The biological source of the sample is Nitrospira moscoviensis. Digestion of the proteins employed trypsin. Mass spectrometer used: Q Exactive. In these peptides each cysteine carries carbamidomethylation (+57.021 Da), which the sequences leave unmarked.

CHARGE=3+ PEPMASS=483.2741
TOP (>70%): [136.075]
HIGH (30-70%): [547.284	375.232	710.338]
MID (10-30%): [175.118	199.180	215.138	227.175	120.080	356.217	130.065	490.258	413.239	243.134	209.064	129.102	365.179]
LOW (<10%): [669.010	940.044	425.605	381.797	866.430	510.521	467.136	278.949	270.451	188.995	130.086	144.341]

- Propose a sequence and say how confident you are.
  LLEIIGVYGDSLR, probability 0.99

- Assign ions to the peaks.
  175.118 -> y1, 375.232 -> y3, 490.258 -> y4, 547.284 -> y5, 710.338 -> y6, 866.430 -> y8, 227.175 -> b2, 356.217 -> b3, 199.180 -> a2, 215.138 -> internal LE-28, 243.134 -> internal LE, 413.239 -> internal EIIG, 136.075 -> Imm-Y

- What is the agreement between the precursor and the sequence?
  Calc. m/z 483.2767, error -5.4 ppm.